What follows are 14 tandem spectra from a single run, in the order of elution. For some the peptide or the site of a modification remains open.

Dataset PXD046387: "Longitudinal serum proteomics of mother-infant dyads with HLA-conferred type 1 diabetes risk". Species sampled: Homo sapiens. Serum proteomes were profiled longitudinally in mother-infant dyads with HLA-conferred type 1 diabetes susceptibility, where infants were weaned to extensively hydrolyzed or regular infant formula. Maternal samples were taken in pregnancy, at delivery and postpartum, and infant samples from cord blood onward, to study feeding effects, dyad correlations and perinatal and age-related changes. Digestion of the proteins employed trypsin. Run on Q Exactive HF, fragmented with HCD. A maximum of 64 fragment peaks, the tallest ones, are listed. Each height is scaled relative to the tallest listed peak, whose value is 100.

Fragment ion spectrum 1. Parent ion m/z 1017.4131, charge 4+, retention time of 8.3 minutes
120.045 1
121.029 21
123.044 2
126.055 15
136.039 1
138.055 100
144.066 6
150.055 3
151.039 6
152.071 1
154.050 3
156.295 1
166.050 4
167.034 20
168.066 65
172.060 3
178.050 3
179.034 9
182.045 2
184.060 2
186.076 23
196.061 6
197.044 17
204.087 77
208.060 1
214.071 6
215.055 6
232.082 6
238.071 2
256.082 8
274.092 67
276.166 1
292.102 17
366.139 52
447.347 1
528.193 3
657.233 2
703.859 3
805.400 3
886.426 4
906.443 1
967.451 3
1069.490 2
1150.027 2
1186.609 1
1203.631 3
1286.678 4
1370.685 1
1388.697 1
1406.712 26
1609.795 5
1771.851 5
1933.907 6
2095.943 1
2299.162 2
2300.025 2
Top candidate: no peptide assigned
Measured neutral mass: 4065.623 Da

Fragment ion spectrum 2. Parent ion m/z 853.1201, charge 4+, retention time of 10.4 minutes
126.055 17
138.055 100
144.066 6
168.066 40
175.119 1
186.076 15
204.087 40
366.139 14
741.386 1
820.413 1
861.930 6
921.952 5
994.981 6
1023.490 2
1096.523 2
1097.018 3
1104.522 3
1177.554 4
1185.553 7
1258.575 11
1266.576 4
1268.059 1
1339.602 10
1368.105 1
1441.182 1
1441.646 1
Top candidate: no confident match
Measured neutral mass: 3408.451 Da

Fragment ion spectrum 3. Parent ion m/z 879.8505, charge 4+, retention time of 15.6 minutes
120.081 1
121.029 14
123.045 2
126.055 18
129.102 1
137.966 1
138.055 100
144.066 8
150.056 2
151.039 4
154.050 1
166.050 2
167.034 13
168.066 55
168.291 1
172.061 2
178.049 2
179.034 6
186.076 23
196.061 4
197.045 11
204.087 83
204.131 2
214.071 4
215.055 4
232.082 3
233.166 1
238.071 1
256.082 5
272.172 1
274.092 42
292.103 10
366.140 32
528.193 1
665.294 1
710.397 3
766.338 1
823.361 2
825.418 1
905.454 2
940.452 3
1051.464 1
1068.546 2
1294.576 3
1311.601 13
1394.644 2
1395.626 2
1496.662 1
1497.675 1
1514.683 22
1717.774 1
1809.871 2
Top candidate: FLNN[+2204.7724]GTC[+57.0215]TAEGK
How sure: 0.90
Lower-ranked matches: -
Error: +2.3 ppm; Backbone bonds with an ion: 5 of 11; Protein: Complement factor I (CFI, P05156); Residues: 100-111; Species: Homo sapiens; Measured neutral mass: 3515.373 Da
Fragment ions: imm. F 120.081 | y1-H2O 129.102 | oxonium HexNAc fragment 138.055 | oxonium HexNAc fragment 144.066 | oxonium HexNAc-2H2O 168.066 | oxonium HexNAc-H2O 186.076 | oxonium HexNAc 204.087 | y2 204.131 | a2 233.166 | oxonium NeuAc-H2O 274.092 | oxonium NeuAc 292.103 | oxonium HexHexNAc 366.140 | oxonium Hex2HexNAc 528.193 | y6 665.294 | y7 766.338 | y8 823.361 | y10 1051.464 | Y0 1311.601 | Y1 1514.683 | Y2 1717.774

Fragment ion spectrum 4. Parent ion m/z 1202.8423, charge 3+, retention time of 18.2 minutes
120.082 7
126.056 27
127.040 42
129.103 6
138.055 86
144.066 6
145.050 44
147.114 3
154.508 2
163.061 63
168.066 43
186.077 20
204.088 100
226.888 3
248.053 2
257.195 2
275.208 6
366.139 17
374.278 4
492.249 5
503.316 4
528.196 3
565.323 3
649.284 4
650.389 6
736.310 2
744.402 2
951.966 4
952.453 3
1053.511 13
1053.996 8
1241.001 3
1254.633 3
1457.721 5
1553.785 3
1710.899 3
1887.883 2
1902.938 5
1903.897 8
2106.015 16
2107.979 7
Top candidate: FSDGLESN[+1702.5813]SSTQFEVKK as its M+1 isotope
How sure: 0.90
Lower-ranked matches: -
Backbone bonds with an ion: 8 of 16; Measured neutral mass: 3605.505 Da (M+1 peak)
Fragment ions: imm. F 120.082 | y1-H2O 129.103 | oxonium HexNAc fragment 138.055 | oxonium HexNAc fragment 144.066 | y1 147.114 | oxonium HexNAc-2H2O 168.066 | oxonium HexNAc-H2O 186.077 | oxonium HexNAc 204.088 | y2-H2O 257.195 | y2 275.208 | oxonium HexHexNAc 366.139 | y3 374.278 | y4 503.316 | oxonium Hex2HexNAc 528.196 | b6 649.284 | y5 650.389 | b7 736.310 | Y0(2+) 951.966 | Y1(2+) 1053.511 | y11 1254.633 | y14 1553.785 | Y0 1902.938 | Y1 2106.015

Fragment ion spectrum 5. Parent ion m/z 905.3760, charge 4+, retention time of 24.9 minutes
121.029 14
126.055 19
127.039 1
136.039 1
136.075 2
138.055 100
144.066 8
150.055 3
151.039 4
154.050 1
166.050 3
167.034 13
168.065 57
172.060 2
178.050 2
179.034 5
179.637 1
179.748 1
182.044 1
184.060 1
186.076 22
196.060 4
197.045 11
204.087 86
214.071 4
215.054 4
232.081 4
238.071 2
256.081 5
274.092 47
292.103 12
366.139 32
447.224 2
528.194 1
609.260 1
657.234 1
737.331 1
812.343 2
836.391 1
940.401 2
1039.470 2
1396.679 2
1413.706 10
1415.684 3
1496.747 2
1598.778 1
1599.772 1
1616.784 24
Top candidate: ITYSIVQTN[+2204.7724]C[+57.0215]SK
How sure: 0.90
Lower-ranked matches: -
Error: +1.5 ppm; Backbone bonds with an ion: 3 of 11; Protein: Kininogen-1 (KNG1, P01042); Residues: 197-208; Species: Homo sapiens; Measured neutral mass: 3617.475 Da
Fragment ions: imm. Y 136.075 | oxonium HexNAc fragment 138.055 | oxonium HexNAc fragment 144.066 | oxonium HexNAc-2H2O 168.065 | oxonium HexNAc-H2O 186.076 | oxonium HexNAc 204.087 | oxonium NeuAc-H2O 274.092 | oxonium NeuAc 292.103 | oxonium HexHexNAc 366.139 | b4-H2O 447.224 | oxonium Hex2HexNAc 528.194 | y5 609.260 | oxonium HexHexNAcNeuAc 657.234 | y6 737.331 | y7 836.391 | Y0 1413.706 | Y1 1616.784

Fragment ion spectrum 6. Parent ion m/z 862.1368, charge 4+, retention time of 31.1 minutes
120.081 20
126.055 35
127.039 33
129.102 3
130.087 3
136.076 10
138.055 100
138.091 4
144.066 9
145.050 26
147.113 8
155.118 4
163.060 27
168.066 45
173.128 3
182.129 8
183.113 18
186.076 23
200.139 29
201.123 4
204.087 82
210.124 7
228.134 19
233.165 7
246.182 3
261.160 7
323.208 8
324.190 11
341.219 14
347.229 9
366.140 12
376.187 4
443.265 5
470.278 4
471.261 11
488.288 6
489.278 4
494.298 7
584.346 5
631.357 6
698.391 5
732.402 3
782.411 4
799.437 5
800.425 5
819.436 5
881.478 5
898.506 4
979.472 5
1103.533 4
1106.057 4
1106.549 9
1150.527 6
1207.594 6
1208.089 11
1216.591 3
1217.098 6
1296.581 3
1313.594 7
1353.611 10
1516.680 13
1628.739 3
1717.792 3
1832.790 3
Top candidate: no peptide assigned
Measured neutral mass: 3444.518 Da

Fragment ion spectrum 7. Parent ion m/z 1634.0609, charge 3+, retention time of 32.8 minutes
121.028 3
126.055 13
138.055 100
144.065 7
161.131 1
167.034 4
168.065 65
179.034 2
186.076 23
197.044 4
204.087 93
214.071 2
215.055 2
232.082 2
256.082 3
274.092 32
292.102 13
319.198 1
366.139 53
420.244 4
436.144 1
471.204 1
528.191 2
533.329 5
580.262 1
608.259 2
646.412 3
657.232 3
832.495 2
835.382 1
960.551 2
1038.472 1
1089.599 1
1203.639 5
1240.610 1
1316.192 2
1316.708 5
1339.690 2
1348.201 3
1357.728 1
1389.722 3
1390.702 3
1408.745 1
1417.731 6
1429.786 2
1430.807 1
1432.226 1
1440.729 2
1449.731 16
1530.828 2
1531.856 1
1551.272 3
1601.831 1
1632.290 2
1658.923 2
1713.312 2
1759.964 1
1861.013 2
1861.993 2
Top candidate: M[+15.9949]VSHHN[+2204.7724]LTTGATLINEQWLLTTAK
How sure: 0.90
Lower-ranked matches: -
Error: +1.7 ppm; Backbone bonds with an ion: 16 of 23; Measured neutral mass: 4899.161 Da
Fragment ions: oxonium HexNAc fragment 138.055 | oxonium HexNAc fragment 144.065 | oxonium HexNAc-2H2O 168.065 | oxonium HexNAc-H2O 186.076 | oxonium HexNAc 204.087 | oxonium NeuAc-H2O 274.092 | oxonium NeuAc 292.102 | y3 319.198 | oxonium HexHexNAc 366.139 | y4 420.244 | b4 471.204 | oxonium Hex2HexNAc 528.191 | y5 533.329 | a5 580.262 | b5 608.259 | y6 646.412 | oxonium HexHexNAcNeuAc 657.232 | y7 832.495 | b7 835.382 | y8 960.551 | y9 1089.599 | y10 1203.639 | y11 1316.708 | Y0(2+) 1348.201 | y12 1429.786 | Y1(2+) 1449.731 | y13 1530.828 | Y2(2+) 1551.272 | Y3(2+) 1632.290 | y15 1658.923 | Y4(2+) 1713.312 | y16 1759.964 | y17 1861.013

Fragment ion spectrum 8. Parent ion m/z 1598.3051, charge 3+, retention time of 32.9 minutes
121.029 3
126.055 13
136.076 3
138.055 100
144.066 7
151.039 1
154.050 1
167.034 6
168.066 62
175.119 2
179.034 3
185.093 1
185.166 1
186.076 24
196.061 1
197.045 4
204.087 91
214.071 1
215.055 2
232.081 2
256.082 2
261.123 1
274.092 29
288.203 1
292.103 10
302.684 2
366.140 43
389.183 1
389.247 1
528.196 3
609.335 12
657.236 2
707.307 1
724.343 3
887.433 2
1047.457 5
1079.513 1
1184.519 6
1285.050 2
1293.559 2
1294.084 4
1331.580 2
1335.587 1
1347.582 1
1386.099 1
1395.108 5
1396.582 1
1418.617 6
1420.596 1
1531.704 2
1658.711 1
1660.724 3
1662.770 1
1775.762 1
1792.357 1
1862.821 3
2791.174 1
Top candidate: SPYYN[+2204.7724]VSDEISFHC[+57.0215]YDGYTLR as its M+2 isotope
How sure: 0.90
Lower-ranked matches: -
Backbone bonds with an ion: 14 of 20; Protein: Complement factor B (CFB, P00751); Residues: 118-138; Species: Homo sapiens; Measured neutral mass: 4791.893 Da (M+2 peak)
Fragment ions: imm. Y 136.076 | oxonium HexNAc fragment 138.055 | oxonium HexNAc fragment 144.066 | oxonium HexNAc-2H2O 168.066 | y1 175.119 | b2 185.093 | oxonium HexNAc-H2O 186.076 | oxonium HexNAc 204.087 | internal PY 261.123 | oxonium NeuAc-H2O 274.092 | y2 288.203 | oxonium NeuAc 292.103 | oxonium HexHexNAc 366.140 | y3 389.247 | oxonium Hex2HexNAc 528.196 | y5 609.335 | oxonium HexHexNAcNeuAc 657.236 | b6-NH3 707.307 | b6 724.343 | y7 887.433 | y8 1047.457 | y9 1184.519 | Y0(2+) 1293.559 | y10 1331.580 | Y1(2+) 1395.108 | y11 1418.617 | y12 1531.704 | Y4(2+) 1658.711 | y13 1660.724 | y14 1775.762 | y15 1862.821

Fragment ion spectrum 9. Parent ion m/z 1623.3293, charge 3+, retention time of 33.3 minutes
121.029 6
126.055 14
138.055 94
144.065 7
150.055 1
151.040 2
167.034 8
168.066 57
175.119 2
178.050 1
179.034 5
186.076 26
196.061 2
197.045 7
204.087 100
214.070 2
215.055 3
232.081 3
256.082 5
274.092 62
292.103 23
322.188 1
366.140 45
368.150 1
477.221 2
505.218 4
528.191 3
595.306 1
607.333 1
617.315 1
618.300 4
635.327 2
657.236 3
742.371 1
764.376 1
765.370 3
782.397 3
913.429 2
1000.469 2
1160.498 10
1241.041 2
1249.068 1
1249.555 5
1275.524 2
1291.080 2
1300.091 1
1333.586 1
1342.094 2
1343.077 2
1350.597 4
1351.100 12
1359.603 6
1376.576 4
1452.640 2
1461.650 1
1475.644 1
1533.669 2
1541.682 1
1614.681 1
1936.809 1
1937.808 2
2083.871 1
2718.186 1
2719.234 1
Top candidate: unknown
Measured neutral mass: 4866.966 Da

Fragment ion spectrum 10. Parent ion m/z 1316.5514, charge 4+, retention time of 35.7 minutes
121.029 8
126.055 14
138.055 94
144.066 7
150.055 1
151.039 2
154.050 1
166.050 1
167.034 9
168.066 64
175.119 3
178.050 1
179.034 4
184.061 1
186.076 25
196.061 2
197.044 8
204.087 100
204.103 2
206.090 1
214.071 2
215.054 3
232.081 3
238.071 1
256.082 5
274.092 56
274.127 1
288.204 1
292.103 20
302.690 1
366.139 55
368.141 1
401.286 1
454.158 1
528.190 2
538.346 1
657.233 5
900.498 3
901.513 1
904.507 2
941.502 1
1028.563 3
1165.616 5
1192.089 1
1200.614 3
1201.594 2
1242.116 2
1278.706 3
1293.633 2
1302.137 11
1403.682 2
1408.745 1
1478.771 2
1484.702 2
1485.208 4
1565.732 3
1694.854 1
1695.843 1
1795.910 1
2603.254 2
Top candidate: FN[+2861.0001]LTETSEAEIHQSFQHLLR as its M+2 isotope
How sure: 0.90
Lower-ranked matches: -
Backbone bonds with an ion: 11 of 19; Protein: Alpha-1-antichymotrypsin (SERPINA3, P01011); Residues: 105-124; Species: Homo sapiens; Measured neutral mass: 5262.176 Da (M+2 peak)
Fragment ions: oxonium HexNAc fragment 138.055 | oxonium HexNAc fragment 144.066 | oxonium HexNAc-2H2O 168.066 | y1 175.119 | oxonium HexNAc-H2O 186.076 | oxonium HexNAc 204.087 | oxonium NeuAc-H2O 274.092 | y2 288.204 | oxonium NeuAc 292.103 | oxonium HexHexNAc 366.139 | y3 401.286 | oxonium Hex2HexNAc 528.190 | y4 538.346 | oxonium HexHexNAcNeuAc 657.233 | y7 900.498 | y8 1028.563 | y9 1165.616 | Y0(2+) 1200.614 | y10 1278.706 | Y1(2+) 1302.137 | Y2(2+) 1403.682 | y12 1478.771 | Y3(2+) 1484.702 | Y3(2+)+i 1485.208 | Y4(2+) 1565.732 | y14 1694.854 | y14+i 1695.843 | y15 1795.910 | Y1 2603.254

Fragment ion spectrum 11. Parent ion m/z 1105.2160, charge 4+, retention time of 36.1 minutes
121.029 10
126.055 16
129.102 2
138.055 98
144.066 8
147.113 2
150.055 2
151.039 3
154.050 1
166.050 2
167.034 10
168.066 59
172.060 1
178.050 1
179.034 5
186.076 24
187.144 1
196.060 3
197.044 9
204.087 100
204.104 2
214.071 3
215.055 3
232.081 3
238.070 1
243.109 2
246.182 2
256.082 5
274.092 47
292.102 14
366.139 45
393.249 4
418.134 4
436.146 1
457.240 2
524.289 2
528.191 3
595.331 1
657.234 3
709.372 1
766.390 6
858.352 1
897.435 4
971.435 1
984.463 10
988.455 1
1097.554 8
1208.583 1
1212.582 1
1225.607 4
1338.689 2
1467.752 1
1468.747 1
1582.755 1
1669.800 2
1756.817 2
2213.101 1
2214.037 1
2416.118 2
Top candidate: no peptide assigned
Measured neutral mass: 4416.835 Da

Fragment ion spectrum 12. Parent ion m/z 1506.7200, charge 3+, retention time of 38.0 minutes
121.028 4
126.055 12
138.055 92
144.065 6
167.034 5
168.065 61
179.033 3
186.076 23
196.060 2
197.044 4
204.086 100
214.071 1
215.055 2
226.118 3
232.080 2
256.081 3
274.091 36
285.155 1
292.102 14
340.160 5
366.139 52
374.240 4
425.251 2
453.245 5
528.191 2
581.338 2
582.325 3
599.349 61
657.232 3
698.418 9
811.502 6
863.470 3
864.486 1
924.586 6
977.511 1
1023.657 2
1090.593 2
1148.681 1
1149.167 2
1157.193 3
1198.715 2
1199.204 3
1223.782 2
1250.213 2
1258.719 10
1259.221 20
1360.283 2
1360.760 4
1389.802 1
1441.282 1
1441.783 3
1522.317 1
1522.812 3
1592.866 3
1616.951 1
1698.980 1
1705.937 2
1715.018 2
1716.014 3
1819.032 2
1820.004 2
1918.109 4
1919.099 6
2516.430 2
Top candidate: VGQLQLSHN[+2204.7724]LSLVILVPQNLK
How sure: 0.90
Lower-ranked matches: -
Error: +1.7 ppm; Backbone bonds with an ion: 10 of 20; Protein: Plasma protease C1 inhibitor (SERPING1, P05155); Residues: 344-364; Species: Homo sapiens; Measured neutral mass: 4517.138 Da
Fragment ions: oxonium HexNAc fragment 138.055 | oxonium HexNAc fragment 144.065 | oxonium HexNAc-2H2O 168.065 | oxonium HexNAc-H2O 186.076 | oxonium HexNAc 204.086 | internal PQ 226.118 | oxonium NeuAc-H2O 274.091 | b3 285.155 | oxonium NeuAc 292.102 | internal PQN 340.160 | oxonium HexHexNAc 366.139 | y3 374.240 | internal PQNL 453.245 | oxonium Hex2HexNAc 528.191 | y5-NH3 582.325 | y5 599.349 | oxonium HexHexNAcNeuAc 657.232 | y6 698.418 | y7 811.502 | b8 863.470 | y8 924.586 | b9 977.511 | y9 1023.657 | b10 1090.593 | Y0(2+) 1157.193 | y11 1223.782 | Y1(2+) 1258.719 | Y1(2+)+i 1259.221 | Y3(2+) 1441.282 | Y3(2+)+i 1441.783 | Y4(2+) 1522.317 | Y4(2+)+i 1522.812 | b16 1715.018 | b16+i 1716.014 | Y1 2516.430

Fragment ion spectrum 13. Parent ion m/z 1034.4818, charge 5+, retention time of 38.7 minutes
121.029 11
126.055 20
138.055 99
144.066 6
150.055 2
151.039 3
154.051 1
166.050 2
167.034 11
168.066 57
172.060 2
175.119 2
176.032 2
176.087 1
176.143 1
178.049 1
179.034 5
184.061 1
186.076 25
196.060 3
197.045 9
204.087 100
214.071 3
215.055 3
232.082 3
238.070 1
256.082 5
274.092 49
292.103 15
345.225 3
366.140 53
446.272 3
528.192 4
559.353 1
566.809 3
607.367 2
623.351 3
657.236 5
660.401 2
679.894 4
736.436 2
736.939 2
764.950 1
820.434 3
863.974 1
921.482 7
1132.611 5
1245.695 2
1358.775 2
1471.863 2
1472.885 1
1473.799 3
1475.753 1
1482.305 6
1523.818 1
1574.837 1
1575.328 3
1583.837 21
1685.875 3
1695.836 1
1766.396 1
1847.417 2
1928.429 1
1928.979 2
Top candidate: LSLHRPALEDLLLGSEAN[+2204.7724]LTC[+57.0215]TLTGLR
How sure: 0.90
Lower-ranked matches: -
Error: +1.8 ppm; Backbone bonds with an ion: 13 of 26; Measured neutral mass: 5167.373 Da
Fragment ions: oxonium HexNAc fragment 138.055 | oxonium HexNAc fragment 144.066 | oxonium HexNAc-2H2O 168.066 | y1 175.119 | oxonium HexNAc-H2O 186.076 | oxonium HexNAc 204.087 | oxonium NeuAc-H2O 274.092 | oxonium NeuAc 292.103 | y3 345.225 | oxonium HexHexNAc 366.140 | y4 446.272 | oxonium Hex2HexNAc 528.192 | y5 559.353 | b10(2+) 566.809 | b5 607.367 | b11(2+) 623.351 | oxonium HexHexNAcNeuAc 657.236 | y6 660.401 | b12(2+) 679.894 | b13(2+) 736.436 | b13(2+)+i 736.939 | b14(2+) 764.950 | y7 820.434 | b16-H2O(2+) 863.974 | y8 921.482 | b10 1132.611 | b11 1245.695 | b12 1358.775 | b13 1471.863 | Y0(2+) 1482.305 | Y1(2+) 1583.837 | Y3(2+) 1766.396

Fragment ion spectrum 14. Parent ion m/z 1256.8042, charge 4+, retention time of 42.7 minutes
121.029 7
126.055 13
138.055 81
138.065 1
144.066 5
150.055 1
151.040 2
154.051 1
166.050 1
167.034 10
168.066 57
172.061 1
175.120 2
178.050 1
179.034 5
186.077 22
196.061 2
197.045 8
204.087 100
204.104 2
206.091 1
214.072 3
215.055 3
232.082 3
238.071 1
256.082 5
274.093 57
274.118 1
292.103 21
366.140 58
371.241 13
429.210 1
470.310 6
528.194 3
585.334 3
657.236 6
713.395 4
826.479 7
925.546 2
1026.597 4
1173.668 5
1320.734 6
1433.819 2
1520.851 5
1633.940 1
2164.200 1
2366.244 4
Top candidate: not identified
Measured neutral mass: 5023.188 Da